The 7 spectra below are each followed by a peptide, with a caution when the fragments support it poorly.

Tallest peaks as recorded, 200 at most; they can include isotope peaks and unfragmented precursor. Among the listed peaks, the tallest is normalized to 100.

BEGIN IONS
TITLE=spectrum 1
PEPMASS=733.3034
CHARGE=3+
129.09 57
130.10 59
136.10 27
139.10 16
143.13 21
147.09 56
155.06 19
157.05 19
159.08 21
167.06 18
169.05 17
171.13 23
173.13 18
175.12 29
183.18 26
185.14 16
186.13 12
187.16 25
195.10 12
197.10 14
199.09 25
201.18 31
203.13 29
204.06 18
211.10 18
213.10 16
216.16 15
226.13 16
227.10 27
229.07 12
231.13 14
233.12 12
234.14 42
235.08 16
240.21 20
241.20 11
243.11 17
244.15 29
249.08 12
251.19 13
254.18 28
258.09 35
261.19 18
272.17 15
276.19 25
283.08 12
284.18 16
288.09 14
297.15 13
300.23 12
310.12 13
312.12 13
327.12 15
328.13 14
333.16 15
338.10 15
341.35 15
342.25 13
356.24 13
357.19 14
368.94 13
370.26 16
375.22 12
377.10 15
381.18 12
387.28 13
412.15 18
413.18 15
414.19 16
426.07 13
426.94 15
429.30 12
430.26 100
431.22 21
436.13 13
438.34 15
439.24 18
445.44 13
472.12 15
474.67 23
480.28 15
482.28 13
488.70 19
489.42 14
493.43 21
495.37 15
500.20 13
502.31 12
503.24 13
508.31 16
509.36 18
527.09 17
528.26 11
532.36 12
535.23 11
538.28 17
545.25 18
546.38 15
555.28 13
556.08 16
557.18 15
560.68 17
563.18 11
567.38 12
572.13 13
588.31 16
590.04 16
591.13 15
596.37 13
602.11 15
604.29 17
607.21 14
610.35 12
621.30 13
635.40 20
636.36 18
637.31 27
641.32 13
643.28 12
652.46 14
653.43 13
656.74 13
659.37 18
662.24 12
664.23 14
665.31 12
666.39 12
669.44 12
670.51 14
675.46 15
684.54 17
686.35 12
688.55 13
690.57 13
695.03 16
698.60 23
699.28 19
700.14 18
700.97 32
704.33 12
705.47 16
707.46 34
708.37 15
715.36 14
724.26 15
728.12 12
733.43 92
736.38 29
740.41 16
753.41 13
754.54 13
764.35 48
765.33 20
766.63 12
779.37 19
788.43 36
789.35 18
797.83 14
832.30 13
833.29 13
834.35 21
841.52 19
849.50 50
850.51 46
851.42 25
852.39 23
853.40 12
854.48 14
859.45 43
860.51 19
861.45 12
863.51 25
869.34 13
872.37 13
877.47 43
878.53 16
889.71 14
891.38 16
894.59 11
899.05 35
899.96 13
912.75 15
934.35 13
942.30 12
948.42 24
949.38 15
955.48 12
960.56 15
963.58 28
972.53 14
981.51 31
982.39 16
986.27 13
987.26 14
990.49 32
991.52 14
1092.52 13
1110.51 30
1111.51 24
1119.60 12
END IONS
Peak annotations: y1 = 147.09; y2 = 234.14; y3 = 333.16; y4 = 430.26; y5 = 545.25; y6 = 659.37; y7 = 788.43; y8 = 859.45; y9 = 990.49; y10 = 1119.60; b2 = 171.13; b3 = 338.10; b7 = 834.35; b8 = 948.42; y1-H2O = 129.09; y1-NH3 = 130.10; b6-H3PO4 = 637.31; b7-H3PO4 = 736.38; b10-H3PO4 = 1110.51; a2 = 143.13; a3 = 310.12; precursor-H3PO4 3+ = 700.97; y4 isotope = 431.22; y7 isotope = 789.35; y8 isotope = 860.51; b8 isotope = 949.38; y9 isotope = 991.52; b10-H3PO4 isotope = 1111.51
Top hit: AVS[Phospho]MHEVNMEMAENDPVSK 99%
Molecular formula: C86H141N24O35PS3
Taxon: Mus musculus
Precursor neutral mass: 2196.888 Da
Residues whose order the peaks leave open: A1-V2, M4-V7

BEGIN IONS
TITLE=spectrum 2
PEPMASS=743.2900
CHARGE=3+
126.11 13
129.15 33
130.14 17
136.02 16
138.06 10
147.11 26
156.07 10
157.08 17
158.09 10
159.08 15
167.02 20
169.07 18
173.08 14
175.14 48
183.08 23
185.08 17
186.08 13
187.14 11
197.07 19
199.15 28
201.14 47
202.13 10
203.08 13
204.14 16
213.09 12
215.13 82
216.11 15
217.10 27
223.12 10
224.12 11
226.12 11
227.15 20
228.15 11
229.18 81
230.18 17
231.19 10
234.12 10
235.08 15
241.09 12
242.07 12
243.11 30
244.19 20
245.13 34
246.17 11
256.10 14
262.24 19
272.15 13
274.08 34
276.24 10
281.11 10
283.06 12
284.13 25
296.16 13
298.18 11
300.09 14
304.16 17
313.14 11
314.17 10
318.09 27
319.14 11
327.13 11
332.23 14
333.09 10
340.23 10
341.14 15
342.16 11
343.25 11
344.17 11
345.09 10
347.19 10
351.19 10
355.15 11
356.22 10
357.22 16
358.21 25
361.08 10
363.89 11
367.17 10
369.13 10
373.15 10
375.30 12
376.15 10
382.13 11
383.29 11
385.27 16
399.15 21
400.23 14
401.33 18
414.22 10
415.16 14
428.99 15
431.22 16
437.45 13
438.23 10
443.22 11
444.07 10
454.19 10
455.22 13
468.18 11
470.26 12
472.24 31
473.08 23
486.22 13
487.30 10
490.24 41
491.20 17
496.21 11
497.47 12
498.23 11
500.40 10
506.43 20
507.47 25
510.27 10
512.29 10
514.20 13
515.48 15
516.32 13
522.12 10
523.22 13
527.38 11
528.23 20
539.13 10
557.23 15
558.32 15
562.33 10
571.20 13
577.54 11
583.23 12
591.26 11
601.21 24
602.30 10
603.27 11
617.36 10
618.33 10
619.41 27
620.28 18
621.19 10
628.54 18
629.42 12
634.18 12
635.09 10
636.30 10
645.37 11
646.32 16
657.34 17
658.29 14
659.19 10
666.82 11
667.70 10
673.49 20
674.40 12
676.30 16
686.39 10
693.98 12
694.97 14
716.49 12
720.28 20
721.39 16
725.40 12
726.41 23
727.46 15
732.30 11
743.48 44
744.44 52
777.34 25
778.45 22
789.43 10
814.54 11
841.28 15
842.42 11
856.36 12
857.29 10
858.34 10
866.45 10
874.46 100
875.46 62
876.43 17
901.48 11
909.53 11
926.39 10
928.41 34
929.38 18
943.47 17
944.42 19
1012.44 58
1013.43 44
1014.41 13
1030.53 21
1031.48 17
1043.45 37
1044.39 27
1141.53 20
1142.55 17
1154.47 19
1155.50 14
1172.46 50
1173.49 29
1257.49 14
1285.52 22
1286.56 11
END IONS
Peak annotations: y1 = 175.14; y2 = 262.24; y3 = 399.15; y4 = 528.23; y5 = 657.34; y9 = 1141.53; y9 2+ = 571.20; b2 = 243.11; b3 = 300.09; b4 = 415.16; b6 = 617.36; b7 = 732.30; b12 2+ = 645.37; y8-H3PO4 = 928.41; a2 = 215.13; y8-H3PO4 isotope = 929.38; y9 isotope = 1142.55
Top hit: LEGDSDDLLEDSDS[Phospho]EEHSR 95%; else LEGDSDDLLEDS[Phospho]DSEEHSR 5%
Molecular formula: C84H131N24O45P
Taxon: Mus musculus
Precursor neutral mass: 2226.848 Da
Residues whose order the peaks leave open: L1-E2, S5-D6, L8-E10, D11-S12, D13-S14

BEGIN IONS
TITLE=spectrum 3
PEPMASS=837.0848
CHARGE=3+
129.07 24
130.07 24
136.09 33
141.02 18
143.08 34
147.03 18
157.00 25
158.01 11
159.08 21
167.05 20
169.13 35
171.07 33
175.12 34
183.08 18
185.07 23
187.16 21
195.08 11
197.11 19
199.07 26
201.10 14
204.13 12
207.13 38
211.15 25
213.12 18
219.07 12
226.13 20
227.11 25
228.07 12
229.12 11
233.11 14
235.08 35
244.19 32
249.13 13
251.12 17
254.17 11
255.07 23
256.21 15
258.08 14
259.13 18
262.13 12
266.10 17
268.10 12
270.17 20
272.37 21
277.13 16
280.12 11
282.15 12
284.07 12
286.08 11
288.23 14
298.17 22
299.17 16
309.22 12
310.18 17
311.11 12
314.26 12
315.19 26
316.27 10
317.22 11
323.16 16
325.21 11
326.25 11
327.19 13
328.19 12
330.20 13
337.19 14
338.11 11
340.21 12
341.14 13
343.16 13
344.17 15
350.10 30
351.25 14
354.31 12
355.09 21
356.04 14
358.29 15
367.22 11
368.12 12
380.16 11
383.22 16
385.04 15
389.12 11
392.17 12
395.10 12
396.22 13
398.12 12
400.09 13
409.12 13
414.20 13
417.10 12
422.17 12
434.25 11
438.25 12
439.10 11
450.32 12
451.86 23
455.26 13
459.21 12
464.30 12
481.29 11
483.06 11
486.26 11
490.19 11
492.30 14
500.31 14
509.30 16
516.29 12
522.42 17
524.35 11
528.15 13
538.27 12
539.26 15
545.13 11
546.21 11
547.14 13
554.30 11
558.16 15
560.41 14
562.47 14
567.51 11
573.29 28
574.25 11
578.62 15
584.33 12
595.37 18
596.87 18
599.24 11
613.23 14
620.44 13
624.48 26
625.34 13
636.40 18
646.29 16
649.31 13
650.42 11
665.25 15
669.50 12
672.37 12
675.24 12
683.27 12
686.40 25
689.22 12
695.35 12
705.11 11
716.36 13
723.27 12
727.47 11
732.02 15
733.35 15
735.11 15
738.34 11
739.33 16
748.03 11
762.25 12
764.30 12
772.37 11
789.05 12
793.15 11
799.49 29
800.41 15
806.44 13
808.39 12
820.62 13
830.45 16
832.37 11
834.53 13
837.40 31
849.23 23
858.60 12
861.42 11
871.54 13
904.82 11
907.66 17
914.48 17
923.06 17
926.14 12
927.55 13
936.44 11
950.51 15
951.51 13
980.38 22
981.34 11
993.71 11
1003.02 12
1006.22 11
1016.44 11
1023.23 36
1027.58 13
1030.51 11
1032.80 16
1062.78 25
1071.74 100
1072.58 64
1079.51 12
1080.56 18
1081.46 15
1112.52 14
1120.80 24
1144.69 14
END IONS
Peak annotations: y1 = 175.12; y4 = 486.26; y5 = 573.29; y6 = 686.40; y7 = 799.49; y8 = 914.48; b2 = 171.07; b3 = 270.17; y18-H3PO4 2+ = 1023.23; a2 = 143.08; b4 or y3-H2O = 367.22; y19-H3PO4 2+ or y18 2+ = 1071.74; y5 isotope = 574.25; y7 isotope = 800.41
Top hit: GLVPSNFVERVS[Phospho]DDDLLSTLPR 95%
Molecular formula: C106H174N29O39P
Taxon: Mus musculus
Precursor neutral mass: 2508.233 Da
Residues whose order the peaks leave open: G1-L2, P4-D14, T19-P21

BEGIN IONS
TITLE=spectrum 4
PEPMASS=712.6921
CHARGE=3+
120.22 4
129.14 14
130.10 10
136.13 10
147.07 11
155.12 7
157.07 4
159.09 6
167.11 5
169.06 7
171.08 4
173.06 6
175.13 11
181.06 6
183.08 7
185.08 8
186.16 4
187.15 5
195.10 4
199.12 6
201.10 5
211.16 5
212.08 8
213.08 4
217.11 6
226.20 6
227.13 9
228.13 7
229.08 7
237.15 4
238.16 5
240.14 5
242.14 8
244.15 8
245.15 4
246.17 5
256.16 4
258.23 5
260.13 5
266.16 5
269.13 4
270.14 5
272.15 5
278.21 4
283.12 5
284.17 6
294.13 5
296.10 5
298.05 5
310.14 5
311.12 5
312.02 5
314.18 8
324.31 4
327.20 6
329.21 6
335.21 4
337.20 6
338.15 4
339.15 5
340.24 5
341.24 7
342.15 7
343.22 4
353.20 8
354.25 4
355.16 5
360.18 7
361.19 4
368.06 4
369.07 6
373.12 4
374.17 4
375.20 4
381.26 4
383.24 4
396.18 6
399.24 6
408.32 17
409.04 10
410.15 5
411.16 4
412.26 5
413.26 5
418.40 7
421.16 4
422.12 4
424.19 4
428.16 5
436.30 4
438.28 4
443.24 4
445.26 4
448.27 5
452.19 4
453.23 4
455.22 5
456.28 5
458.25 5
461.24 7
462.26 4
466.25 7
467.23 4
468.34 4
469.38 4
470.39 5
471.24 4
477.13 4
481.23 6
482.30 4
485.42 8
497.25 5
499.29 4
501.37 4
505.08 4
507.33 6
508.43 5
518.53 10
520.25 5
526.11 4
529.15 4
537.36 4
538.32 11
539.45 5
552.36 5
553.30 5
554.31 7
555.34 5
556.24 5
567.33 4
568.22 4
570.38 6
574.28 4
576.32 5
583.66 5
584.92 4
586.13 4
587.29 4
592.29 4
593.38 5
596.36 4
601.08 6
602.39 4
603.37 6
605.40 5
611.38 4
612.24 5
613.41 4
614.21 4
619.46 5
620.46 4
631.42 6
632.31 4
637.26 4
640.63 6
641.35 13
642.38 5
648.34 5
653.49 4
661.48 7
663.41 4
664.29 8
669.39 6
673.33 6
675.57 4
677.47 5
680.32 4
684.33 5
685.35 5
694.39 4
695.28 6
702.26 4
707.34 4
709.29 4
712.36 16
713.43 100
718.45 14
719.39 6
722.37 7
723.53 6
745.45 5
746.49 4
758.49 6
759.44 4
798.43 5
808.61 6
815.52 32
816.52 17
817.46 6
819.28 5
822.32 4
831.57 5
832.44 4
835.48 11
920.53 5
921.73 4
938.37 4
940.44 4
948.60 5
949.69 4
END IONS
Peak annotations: none made
Top hit: not identified
Precursor neutral mass: 2135.054 Da

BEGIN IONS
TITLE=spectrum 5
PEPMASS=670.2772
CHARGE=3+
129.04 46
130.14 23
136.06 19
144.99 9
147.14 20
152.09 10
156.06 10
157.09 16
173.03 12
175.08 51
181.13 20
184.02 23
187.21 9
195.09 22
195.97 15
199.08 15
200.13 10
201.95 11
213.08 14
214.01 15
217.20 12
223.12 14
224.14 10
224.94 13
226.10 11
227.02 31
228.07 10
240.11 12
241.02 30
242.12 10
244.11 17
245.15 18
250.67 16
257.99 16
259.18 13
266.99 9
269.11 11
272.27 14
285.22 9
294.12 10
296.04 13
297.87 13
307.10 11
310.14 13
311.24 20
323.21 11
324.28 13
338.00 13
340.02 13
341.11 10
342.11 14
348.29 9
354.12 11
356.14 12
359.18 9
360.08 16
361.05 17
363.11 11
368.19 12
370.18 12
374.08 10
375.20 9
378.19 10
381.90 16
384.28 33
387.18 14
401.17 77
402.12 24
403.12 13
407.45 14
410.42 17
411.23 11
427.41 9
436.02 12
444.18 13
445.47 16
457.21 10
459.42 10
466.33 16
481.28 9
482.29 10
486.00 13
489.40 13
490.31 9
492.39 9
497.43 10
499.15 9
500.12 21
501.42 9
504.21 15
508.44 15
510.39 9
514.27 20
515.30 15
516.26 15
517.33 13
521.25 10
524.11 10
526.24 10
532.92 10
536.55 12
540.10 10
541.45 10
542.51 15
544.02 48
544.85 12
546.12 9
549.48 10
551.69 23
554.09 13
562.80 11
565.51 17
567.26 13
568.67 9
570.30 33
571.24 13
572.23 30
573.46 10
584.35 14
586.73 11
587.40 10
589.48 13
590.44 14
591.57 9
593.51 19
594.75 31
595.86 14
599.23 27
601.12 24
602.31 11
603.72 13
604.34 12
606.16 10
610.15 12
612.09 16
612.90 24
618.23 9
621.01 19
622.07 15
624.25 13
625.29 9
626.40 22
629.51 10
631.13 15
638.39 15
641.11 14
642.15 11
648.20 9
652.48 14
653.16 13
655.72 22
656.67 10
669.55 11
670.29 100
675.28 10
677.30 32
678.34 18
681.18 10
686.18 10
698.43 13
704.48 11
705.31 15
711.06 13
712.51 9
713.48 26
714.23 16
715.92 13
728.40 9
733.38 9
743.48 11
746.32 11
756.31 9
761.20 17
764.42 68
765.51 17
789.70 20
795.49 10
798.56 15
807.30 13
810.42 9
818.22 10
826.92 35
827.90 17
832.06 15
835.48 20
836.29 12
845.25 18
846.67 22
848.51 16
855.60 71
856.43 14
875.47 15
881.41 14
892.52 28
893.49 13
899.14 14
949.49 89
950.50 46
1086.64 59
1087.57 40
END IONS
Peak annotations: y1 = 175.08; y3 = 401.17; y4 = 514.27; y5 = 677.30; y6 = 764.42; y7 = 835.48; y8 = 892.52; y9 = 949.49; y10 = 1086.64; y10 2+ = 544.02; y13 2+ = 713.48; y16-H3PO4 2+ = 826.92; y17-H3PO4 2+ = 855.60; b4-H2O = 241.02; Imm-Y = 136.06; y3 isotope = 402.12; y5 isotope = 678.34; y6 isotope = 765.51; y7 isotope = 836.29; y8 isotope = 893.49; y9 isotope = 950.50; y10 isotope = 1087.57
Top hit: GGSGGST[Phospho]DSHHGGASYIPER 60%; else GGSGGS[Phospho]TDSHHGGASYIPER 30%; else GGS[Phospho]GGSTDSHHGGASYIPER 10%
Taxon: Mus musculus
Precursor neutral mass: 2007.810 Da

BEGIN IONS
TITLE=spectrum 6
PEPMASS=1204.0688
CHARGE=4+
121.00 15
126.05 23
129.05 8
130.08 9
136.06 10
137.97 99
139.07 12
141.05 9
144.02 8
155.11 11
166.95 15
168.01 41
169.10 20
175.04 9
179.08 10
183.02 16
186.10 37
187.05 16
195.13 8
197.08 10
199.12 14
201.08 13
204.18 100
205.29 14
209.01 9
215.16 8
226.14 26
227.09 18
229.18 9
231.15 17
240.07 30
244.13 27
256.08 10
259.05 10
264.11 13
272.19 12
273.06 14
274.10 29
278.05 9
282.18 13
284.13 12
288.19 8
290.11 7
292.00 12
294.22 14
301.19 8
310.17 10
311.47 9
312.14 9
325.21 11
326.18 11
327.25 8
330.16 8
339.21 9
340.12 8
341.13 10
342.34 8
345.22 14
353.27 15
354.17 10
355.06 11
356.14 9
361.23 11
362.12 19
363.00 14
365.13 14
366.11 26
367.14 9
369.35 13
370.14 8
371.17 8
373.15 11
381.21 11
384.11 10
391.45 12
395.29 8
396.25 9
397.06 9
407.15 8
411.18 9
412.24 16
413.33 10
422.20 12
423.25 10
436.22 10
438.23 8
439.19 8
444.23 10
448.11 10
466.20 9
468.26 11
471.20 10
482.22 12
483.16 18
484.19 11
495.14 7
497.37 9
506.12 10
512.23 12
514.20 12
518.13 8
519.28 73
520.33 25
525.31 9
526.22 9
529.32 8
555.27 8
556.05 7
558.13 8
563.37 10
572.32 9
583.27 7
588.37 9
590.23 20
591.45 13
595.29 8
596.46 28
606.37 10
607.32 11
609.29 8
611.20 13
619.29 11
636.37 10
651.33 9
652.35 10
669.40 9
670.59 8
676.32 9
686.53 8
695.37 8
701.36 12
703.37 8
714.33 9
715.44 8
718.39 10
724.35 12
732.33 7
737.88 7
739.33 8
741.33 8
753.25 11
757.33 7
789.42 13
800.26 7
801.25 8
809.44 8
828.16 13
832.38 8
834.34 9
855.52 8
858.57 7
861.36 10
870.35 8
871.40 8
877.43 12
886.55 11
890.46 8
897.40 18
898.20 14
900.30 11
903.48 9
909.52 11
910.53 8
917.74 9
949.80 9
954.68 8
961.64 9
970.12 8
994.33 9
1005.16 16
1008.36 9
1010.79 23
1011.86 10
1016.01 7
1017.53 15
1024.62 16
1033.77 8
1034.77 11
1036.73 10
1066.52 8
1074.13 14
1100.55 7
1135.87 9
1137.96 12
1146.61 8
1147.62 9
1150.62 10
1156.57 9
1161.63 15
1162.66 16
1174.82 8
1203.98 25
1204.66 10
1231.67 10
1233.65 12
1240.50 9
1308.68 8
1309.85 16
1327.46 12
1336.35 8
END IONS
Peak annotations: none made
Top hit: unassigned
Precursor neutral mass: 4812.246 Da

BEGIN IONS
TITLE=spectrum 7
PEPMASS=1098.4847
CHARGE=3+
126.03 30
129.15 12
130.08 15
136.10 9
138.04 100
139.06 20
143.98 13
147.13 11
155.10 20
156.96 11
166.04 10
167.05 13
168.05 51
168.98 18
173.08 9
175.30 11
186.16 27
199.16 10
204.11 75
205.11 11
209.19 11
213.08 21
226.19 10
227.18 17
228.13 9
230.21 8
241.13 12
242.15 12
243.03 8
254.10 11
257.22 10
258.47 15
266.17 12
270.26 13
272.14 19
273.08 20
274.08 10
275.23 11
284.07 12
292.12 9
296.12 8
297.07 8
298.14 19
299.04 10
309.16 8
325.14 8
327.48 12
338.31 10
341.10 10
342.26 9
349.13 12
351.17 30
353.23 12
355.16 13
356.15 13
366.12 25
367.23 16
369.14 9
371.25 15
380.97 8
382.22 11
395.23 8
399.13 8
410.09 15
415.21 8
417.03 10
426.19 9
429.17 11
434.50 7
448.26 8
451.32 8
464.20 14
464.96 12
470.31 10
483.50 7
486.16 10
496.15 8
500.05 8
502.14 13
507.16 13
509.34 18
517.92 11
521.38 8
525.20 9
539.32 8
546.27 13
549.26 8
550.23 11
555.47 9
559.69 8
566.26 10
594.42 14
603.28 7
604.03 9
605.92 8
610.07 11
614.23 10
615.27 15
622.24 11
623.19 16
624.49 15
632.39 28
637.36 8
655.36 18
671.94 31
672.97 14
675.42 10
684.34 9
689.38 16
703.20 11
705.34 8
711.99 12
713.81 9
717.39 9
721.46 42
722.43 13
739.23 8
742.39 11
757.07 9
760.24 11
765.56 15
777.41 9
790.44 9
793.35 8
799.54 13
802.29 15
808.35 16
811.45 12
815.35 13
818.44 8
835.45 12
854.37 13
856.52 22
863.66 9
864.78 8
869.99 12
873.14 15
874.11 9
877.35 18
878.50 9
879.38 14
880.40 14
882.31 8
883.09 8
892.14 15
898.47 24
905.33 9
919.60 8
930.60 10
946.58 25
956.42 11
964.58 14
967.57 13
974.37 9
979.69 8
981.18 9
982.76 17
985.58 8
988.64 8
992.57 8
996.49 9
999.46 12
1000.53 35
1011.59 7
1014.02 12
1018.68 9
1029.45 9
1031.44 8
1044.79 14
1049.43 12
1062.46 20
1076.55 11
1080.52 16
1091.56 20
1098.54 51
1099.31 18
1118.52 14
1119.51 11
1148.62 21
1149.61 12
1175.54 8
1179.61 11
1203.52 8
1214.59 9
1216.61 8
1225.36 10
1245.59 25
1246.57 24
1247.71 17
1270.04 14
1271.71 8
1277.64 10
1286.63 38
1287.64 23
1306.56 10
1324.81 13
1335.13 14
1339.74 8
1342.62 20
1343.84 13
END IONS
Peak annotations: none made
Top hit: none found
Precursor neutral mass: 3292.432 Da

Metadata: Sample source (organism): Mus musculus. The mass spectrometer used for acquisition was Orbitrap Fusion Lumos. MS2 resolution: low (0.5 m/z tolerance).